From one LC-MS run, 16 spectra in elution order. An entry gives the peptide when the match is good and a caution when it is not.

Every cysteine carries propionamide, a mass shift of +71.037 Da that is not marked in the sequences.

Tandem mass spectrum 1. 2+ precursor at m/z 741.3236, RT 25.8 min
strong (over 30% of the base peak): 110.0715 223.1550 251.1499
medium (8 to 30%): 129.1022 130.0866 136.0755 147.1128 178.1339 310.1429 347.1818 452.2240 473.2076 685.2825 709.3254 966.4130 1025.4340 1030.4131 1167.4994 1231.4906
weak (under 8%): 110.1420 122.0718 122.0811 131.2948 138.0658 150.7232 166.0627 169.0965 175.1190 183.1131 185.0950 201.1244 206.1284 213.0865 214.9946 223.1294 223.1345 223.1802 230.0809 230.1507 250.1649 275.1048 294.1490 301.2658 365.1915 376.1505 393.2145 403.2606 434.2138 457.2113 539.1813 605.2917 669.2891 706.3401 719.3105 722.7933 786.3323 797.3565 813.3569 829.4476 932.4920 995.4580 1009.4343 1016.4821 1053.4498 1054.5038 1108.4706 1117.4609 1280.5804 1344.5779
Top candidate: HINSPM(ox)TPDYM(diox)K (0.85)
Annotated peaks: H immonium (110.0715) | y1-H2O+ (129.1022) | y1-NH3+ (130.0866) | Y immonium (136.0755) | y1+ (147.1128) | internal-PD (213.0865) | a2+ (223.1550) | b2+ (251.1499) | y2+ (310.1429) | b3-H2O+ (347.1818) | b3+ (365.1915) | internal-PDY (376.1505) | b4-H2O+ (434.2138) | b4+ (452.2240) | y3+ (473.2076) | internal-PDYM(diox) (539.1813) | y5+ (685.2825) | p-CH4SO++ (709.3254) | y6+ (786.3323) | b7+ (797.3565) | b9+ (1009.4343) | y8+ (1030.4131) | y9-CH4SO+ (1053.4498) | y9+ (1117.4609) | y10-CH4SO+ (1167.4994) | y10+ (1231.4906) | y11-CH4SO+ (1280.5804) | y11+ (1344.5779)

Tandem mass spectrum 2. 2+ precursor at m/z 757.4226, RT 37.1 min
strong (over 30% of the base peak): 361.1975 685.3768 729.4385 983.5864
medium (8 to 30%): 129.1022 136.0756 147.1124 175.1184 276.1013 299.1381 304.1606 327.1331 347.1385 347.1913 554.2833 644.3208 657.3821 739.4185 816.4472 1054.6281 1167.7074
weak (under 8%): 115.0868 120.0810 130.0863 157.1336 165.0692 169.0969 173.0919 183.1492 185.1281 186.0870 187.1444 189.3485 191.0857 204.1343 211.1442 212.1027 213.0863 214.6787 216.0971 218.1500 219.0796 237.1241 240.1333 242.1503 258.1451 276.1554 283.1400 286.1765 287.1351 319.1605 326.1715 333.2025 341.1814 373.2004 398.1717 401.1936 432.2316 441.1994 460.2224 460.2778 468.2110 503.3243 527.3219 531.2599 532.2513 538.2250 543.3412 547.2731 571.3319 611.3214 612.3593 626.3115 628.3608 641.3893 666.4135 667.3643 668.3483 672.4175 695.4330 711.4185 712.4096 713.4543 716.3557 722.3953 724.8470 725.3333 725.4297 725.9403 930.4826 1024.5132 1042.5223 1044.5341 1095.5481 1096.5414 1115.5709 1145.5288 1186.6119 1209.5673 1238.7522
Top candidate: unknown

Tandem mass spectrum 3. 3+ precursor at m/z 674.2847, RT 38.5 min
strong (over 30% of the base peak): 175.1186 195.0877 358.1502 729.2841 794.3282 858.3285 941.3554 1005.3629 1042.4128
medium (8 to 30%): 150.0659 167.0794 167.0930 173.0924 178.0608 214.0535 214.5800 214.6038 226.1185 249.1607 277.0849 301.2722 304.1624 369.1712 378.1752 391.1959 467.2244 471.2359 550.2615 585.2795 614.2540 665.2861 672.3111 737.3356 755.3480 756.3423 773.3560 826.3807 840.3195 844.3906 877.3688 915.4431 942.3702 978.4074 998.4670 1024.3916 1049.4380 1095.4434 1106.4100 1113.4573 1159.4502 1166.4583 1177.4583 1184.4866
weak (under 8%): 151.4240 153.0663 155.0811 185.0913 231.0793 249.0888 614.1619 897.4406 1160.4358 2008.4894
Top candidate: GHYLNSTAATMEDM(diox)YER (0.55); or GHYLNSTAATM(diox)EDMYER (0.35)
The site of the modification is ambiguous.
Annotated peaks, taking the likeliest candidate: internal-TA-H2O (155.0811) | a2+ (167.0930) | internal-TA (173.0924) | y1+ (175.1186) | b2+ (195.0877) | y2+ (304.1624) | b3+ (358.1502) | b7-H2O++ (378.1752) | internal-YLN (391.1959) | y3+ (467.2244) | b4+ (471.2359) | b5+ (585.2795) | b6+ (672.3111) | b7-H2O+ (755.3480) | b7+ (773.3560) | b8-H2O+ (826.3807) | b8+ (844.3906) | b9+ (915.4431) | b10-H2O+ (998.4670) | y7+ (1005.3629) | y8+ (1106.4100) | y9-H2O+ (1159.4502) | y9-NH3+ (1160.4358) | y9+ (1177.4583)

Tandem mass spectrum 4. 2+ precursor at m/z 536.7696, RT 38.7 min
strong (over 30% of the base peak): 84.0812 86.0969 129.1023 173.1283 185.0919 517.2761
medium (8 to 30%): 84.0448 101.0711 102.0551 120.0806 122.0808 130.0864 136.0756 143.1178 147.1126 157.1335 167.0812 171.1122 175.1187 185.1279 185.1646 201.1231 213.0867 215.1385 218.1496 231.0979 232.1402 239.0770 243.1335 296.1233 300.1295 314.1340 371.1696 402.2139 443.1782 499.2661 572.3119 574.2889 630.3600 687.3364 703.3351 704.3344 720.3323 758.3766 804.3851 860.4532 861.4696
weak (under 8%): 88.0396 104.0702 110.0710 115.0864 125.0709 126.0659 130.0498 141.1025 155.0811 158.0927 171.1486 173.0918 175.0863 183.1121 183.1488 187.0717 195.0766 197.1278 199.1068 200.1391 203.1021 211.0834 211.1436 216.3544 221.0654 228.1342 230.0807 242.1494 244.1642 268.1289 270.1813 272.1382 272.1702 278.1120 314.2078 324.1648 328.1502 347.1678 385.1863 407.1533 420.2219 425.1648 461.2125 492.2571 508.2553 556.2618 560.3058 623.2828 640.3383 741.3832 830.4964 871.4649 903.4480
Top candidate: DPTEIPW(ox)AK (0.75)
Annotated peaks: E-H2O immonium (84.0448) | K-NH3 immonium (84.0812) | L/I immonium (86.0969) | a1+ (88.0396) | E immonium (102.0551) | y1-H2O+ (129.1023) | y1-NH3+ (130.0864) | y1+ (147.1126) | a2+ (185.0919) | b2-H2O+ (195.0766) | y2-H2O+ (200.1391) | y2-NH3+ (201.1231) | b2+ (213.0867) | y2+ (218.1496) | b3-H2O+ (296.1233) | b3+ (314.1340) | internal-PTE (328.1502) | internal-PW(ox)A (371.1696) | y3-H2O+ (402.2139) | y3+ (420.2219) | b4-H2O+ (425.1648) | b4+ (443.1782) | y4-H2O+ (499.2661) | y4+ (517.2761) | b5+ (556.2618) | y5+ (630.3600) | y7+ (860.4532)

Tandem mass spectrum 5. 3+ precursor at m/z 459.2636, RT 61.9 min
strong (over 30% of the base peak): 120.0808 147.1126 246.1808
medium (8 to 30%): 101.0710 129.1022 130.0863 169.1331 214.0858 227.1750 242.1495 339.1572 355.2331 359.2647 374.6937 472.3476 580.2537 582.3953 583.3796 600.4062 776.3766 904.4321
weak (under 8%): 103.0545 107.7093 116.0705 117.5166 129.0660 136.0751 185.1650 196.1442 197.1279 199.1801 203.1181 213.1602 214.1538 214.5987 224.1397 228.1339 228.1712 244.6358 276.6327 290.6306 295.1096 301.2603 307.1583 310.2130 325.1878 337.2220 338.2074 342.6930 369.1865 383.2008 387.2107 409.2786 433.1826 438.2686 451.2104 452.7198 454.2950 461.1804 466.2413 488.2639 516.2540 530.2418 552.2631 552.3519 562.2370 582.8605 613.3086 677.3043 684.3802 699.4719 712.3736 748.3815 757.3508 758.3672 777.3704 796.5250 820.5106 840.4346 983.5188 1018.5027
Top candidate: unassigned

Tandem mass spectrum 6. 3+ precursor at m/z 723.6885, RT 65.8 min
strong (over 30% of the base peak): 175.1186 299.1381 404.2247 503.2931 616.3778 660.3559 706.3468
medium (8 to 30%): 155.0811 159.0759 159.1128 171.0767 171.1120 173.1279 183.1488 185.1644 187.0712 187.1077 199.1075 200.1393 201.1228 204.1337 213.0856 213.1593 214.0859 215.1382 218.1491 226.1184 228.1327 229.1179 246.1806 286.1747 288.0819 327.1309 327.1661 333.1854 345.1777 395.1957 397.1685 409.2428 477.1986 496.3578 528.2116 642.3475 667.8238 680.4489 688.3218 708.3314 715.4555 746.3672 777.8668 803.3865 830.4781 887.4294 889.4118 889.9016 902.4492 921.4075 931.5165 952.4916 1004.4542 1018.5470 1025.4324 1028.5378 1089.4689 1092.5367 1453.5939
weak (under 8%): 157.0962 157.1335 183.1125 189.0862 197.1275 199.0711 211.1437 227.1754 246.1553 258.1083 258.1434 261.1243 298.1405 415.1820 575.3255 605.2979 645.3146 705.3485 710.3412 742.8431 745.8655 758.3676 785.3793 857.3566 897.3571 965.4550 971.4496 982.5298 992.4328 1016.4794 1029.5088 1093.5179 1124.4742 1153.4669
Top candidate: VGSTPTYNGN(deam)GTSTDVIVASAR selected as M+1 (0.50); or VGSTPTYN(deam)GNGTSTDVIVASAR selected as M+1 (0.40)
Annotated peaks, taking the likeliest candidate: b2+ (157.0962) | y1+ (175.1186) | b3-H2O+ (226.1184) | y2+ (246.1553) | internal-VAS (258.1434) | b4-H2O+ (327.1661) | y3+ (333.1854) | b4+ (345.1777) | y4+ (404.2247) | y5+ (503.2931) | y6+ (616.3778) | b7-H2O+ (688.3218) | b7+ (706.3468) | y7+ (715.4555) | y8+ (830.4781) | y9+ (931.5165) | b10+ (992.4328) | y10+ (1018.5470) | b15+ (1453.5939)

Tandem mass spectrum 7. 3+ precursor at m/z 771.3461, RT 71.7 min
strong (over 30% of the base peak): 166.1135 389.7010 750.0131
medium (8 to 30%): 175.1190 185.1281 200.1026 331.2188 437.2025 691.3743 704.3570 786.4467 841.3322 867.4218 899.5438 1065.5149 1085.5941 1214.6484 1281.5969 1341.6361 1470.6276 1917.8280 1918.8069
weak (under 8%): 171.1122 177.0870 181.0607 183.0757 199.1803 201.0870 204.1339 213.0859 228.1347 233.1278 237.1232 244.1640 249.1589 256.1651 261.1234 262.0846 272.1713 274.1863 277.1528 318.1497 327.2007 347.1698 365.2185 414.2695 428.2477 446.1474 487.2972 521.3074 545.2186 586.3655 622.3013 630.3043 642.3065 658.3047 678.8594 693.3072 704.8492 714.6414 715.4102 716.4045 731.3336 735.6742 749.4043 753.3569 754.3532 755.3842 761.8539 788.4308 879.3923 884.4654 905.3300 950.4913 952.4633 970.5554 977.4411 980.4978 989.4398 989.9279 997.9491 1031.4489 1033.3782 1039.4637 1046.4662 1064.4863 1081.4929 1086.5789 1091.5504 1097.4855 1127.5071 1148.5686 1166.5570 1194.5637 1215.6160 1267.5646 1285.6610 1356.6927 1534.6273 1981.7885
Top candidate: GIM(ox)GYTEDQVVSTDFQGDRR plus a sodium ion in place of a proton (+21.982 Da), site not determined (0.40)
Annotated peaks: y2++ (166.1135) | b2+ (171.1122) | y1+ (175.1190) | b3+ (318.1497) | internal-QVV (327.2007) | y2+ (331.2188) | y6++ (389.7010) | y12++ (704.3570) | y18+++ (714.6414) | p-CH4SO+++ (750.0131) | y13-NH3++ (753.3569) | y13++ (761.8539) | b8-CH4SO+ (841.3322) | y15-NH3++ (879.3923) | b8+ (905.3300) | y8-NH3+ (977.4411) | y17-NH3++ (989.4398) | y17++ (997.9491) | b9+ (1033.3782) | y9-NH3+ (1064.4863) | y9+ (1081.4929) | b14-CH4SO+ (1470.6276) | b14+ (1534.6273) | b18+ (1981.7885)

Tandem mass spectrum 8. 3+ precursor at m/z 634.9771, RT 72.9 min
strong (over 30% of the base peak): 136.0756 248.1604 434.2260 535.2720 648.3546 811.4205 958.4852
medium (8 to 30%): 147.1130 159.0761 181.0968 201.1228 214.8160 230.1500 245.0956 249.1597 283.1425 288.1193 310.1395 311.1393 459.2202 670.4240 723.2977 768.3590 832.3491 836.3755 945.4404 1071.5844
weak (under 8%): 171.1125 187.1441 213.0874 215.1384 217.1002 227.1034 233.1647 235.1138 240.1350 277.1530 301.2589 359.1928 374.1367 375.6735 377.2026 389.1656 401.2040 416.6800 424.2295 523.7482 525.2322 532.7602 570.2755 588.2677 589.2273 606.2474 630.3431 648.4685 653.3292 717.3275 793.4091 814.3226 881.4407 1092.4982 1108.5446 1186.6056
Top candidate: not identified

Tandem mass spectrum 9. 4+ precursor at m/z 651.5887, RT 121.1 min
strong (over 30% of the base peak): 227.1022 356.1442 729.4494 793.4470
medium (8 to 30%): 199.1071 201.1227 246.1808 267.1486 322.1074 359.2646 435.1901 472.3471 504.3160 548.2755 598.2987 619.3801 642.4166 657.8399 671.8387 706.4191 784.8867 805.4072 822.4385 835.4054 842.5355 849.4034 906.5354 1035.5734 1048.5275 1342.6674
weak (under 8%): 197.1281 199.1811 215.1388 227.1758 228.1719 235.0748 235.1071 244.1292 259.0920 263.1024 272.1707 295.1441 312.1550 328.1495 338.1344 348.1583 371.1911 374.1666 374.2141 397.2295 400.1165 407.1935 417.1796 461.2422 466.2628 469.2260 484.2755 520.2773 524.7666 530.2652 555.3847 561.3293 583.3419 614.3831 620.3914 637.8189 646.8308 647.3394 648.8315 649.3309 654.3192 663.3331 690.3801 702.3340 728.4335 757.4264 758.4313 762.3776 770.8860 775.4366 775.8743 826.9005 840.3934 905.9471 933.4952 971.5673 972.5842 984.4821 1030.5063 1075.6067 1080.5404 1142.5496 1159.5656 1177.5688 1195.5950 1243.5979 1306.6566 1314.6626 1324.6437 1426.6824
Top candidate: unidentified

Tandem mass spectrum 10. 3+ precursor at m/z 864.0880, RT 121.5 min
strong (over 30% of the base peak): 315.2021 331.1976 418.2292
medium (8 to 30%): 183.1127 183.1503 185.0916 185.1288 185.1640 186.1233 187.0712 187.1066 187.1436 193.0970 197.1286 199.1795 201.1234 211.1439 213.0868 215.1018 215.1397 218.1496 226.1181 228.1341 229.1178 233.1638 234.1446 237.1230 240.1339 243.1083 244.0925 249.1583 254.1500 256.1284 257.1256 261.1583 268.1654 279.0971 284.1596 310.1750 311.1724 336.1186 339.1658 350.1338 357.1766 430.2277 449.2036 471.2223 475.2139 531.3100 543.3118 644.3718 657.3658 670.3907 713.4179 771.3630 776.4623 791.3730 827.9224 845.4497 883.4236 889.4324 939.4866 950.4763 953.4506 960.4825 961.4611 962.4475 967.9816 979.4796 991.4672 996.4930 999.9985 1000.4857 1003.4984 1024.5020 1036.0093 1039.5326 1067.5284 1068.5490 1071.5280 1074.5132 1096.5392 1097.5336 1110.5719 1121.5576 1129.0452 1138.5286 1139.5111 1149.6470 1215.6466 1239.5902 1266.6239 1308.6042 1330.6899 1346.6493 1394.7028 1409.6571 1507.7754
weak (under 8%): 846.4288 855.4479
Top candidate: LGYDAATN(deam)EFLDM(ox)YKQGIIDPAK (0.90)
Annotated peaks: y2-NH3+ (201.1234) | y2+ (218.1496) | y3+ (315.2021) | internal-GYD (336.1186) | internal-YDA (350.1338) | y4+ (430.2277) | b4+ (449.2036) | y5+ (543.3118) | y7+ (713.4179) | y14++ (827.9224) | y17-H2O++ (991.4672) | y17++ (1000.4857) | y18++ (1036.0093) | y19++ (1071.5280) | y20++ (1129.0452) | b20++ (1138.5286) | y12-CH4SO+ (1330.6899) | y12+ (1394.7028) | y13+ (1507.7754)

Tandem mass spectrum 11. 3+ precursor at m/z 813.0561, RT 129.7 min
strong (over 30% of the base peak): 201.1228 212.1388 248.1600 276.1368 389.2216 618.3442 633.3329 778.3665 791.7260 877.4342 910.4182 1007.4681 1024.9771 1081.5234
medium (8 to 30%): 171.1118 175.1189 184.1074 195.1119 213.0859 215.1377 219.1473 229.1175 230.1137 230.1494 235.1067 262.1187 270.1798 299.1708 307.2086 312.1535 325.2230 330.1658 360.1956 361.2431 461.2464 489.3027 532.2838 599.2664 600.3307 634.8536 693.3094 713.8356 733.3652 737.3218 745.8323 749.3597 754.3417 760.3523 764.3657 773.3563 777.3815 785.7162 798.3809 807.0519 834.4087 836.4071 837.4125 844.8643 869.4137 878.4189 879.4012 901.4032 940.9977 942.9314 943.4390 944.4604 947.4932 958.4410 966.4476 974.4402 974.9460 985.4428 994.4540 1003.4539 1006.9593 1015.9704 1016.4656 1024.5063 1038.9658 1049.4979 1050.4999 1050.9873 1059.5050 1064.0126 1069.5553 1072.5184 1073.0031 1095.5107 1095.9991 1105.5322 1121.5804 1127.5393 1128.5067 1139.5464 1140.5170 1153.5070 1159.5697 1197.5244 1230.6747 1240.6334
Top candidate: M(ox)KLTQGAFSFLPDLTDEQITK, carrying a calcium ion in place of two protons (+37.947 Da) at an undetermined site (0.90)
Annotated peaks: b3++ (195.1119) | b2-CH4SO+ (212.1388) | y2-H2O+ (230.1494) | y2+ (248.1600) | b2+ (276.1368) | internal-LTD-H2O (312.1535) | b3-CH4SO+ (325.2230) | internal-LTD (330.1658) | y3+ (361.2431) | b3+ (389.2216) | y4+ (489.3027) | y10++ (599.2664) | y5-H2O+ (600.3307) | y5+ (618.3442) | y6+ (733.3652) | b13-NH3++ (737.3218) | b13++ (745.8323) | p-CH4SO+++ (791.7260) | p-H2O+++ (807.0519) | y7+ (834.4087) | b16-H2O++ (901.4032) | b16++ (910.4182) | y8+ (947.4932) | y17++ (974.4402) | b17++ (974.9460) | y18-H2O++ (1015.9704) | y18-NH3++ (1016.4656) | y18++ (1024.9771) | b18++ (1038.9658) | y19-H2O++ (1072.5184) | y19-NH3++ (1073.0031) | y19++ (1081.5234) | b19++ (1095.5107) | b10+ (1127.5393) | y10+ (1197.5244) | b11+ (1240.6334)

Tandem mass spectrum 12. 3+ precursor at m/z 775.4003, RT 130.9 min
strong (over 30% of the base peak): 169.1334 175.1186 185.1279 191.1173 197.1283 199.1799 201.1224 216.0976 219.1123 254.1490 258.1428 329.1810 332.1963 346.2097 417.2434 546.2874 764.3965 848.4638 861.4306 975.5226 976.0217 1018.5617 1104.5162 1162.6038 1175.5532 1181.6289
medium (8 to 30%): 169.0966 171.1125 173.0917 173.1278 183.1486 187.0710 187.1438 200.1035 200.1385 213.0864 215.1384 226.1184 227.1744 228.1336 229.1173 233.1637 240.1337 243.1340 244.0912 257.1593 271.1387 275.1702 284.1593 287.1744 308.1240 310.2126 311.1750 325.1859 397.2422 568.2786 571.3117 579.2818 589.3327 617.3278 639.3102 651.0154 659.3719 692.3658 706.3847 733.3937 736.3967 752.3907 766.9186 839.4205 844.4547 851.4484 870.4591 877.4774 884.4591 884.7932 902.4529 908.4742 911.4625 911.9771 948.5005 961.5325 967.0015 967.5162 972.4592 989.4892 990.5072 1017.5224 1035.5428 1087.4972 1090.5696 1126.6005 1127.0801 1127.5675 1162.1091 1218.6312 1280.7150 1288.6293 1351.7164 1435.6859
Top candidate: ATVPVLSGYFLADQSDLEAAQK selected as M+1 (0.99)
Annotated peaks: b2+ (173.0917) | b3-H2O+ (254.1490) | y2-H2O+ (257.1593) | y2-NH3+ (258.1428) | internal-AAQ (271.1387) | y2+ (275.1702) | internal-SGY (308.1240) | internal-PVL (310.2126) | y3-NH3+ (329.1810) | internal-FLA (332.1963) | y3+ (346.2097) | internal-TVPV (397.2422) | y4+ (417.2434) | y5+ (546.2874) | internal-PVLSGY (617.3278) | y6+ (659.3719) | y8+ (861.4306) | y9-NH3+ (972.4592) | y9+ (989.4892) | b10+ (1035.5428) | y10-NH3+ (1087.4972) | y10+ (1104.5162) | y11+ (1175.5532) | y12+ (1288.6293)

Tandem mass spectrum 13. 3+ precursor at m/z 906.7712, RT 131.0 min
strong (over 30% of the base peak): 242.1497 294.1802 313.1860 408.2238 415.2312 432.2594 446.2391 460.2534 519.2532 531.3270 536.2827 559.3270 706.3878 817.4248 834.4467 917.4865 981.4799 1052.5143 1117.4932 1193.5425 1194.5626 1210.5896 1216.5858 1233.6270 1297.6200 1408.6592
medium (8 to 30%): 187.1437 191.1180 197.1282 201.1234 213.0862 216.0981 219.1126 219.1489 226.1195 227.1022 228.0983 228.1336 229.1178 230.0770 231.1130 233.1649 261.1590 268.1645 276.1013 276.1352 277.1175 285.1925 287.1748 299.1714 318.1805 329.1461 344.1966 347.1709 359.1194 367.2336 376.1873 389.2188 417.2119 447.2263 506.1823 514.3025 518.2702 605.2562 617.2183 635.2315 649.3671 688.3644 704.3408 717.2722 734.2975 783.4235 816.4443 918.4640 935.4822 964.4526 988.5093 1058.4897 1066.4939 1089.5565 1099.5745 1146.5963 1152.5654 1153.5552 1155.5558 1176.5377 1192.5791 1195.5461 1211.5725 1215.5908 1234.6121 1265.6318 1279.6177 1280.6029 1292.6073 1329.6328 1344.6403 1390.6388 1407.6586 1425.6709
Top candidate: AGIAFVEFENDVQSGTAM(ox)QGLQNFK selected as M+1 (0.99)
Annotated peaks: internal-AF-CO (191.1180) | internal-VE-CO (201.1234) | internal-QS (216.0981) | internal-AF (219.1126) | internal-VQ (228.1336) | internal-VE (229.1178) | internal-ND (230.0770) | b3+ (242.1497) | internal-M(ox)Q (276.1013) | internal-EF (277.1175) | a4+ (285.1925) | y2+ (294.1802) | internal-QGL (299.1714) | b4+ (313.1860) | internal-AFV (318.1805) | internal-NDV (329.1461) | internal-END (359.1194) | internal-FVE (376.1873) | internal-GIAF (389.2188) | y3+ (408.2238) | a5+ (432.2594) | internal-AFVE (447.2263) | b5+ (460.2534) | y4-H2O+ (518.2702) | y4-NH3+ (519.2532) | a6+ (531.3270) | y4+ (536.2827) | b6+ (559.3270) | y5+ (649.3671) | b7+ (688.3644) | y13-H2O++ (704.3408) | y6+ (706.3878) | b8-H2O+ (817.4248) | y7+ (834.4467) | y8-CH4SO+ (917.4865) | y8-NH3+ (964.4526) | y8+ (981.4799) | y9+ (1052.5143) | y10+ (1153.5552) | y11-H2O+ (1192.5791) | b11+ (1193.5425) | y11+ (1210.5896) | y12-CH4SO+ (1233.6270) | y12-H2O+ (1279.6177) | y12-NH3+ (1280.6029) | b12+ (1292.6073) | y12+ (1297.6200) | y13-H2O+ (1407.6586) | y13-NH3+ (1408.6592) | y13+ (1425.6709)

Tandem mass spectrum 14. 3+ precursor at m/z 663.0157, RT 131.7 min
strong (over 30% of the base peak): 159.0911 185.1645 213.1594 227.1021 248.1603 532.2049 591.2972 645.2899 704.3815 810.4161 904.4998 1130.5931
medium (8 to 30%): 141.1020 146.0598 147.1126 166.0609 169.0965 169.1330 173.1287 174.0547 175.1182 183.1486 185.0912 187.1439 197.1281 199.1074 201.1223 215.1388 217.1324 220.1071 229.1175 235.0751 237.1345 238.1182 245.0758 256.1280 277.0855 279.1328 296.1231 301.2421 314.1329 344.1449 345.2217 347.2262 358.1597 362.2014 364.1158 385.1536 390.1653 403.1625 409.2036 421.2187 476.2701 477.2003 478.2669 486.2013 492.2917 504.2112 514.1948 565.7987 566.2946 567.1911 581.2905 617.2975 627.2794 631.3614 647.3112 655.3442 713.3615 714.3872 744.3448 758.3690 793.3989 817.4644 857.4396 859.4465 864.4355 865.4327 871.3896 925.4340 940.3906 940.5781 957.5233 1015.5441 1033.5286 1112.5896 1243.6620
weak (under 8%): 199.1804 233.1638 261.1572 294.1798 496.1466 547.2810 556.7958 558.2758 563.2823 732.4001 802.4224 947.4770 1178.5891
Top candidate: no peptide assigned

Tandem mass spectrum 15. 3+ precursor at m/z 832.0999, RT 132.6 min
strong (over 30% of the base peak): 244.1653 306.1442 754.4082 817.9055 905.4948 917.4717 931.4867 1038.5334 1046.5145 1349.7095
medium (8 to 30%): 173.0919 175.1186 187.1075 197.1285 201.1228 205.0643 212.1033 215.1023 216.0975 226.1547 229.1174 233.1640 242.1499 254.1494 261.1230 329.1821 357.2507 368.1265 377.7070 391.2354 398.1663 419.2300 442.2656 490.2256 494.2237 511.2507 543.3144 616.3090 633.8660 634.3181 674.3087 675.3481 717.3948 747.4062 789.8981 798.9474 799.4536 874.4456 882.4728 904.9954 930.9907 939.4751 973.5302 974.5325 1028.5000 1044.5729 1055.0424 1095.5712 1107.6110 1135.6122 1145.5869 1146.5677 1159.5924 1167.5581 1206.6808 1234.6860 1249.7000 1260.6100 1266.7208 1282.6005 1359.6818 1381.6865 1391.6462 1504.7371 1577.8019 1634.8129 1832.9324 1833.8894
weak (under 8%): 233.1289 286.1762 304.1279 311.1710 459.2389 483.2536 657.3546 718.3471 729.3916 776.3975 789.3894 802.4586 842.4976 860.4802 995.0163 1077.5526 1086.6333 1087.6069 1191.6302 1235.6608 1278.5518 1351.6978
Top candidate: no reliable match

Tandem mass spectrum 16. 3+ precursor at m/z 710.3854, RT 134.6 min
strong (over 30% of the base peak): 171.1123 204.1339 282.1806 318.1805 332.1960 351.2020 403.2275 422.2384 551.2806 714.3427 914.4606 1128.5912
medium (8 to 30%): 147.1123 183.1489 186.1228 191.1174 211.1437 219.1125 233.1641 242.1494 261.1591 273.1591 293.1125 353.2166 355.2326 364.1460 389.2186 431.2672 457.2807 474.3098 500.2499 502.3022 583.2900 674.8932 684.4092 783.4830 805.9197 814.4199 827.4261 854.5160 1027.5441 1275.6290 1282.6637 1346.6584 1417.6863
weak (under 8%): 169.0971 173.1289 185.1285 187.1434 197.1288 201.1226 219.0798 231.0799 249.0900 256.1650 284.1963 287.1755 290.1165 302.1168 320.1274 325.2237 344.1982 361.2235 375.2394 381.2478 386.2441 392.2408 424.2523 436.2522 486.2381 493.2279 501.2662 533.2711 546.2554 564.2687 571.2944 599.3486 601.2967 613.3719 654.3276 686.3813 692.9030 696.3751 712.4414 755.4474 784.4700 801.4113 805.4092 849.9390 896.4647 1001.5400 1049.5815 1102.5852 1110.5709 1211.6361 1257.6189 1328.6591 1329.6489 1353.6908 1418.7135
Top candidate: no peptide assigned

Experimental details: Sample details: method: Q Exactive HF. Peptides were produced with trypsin as the protease. Frag. method: HCD.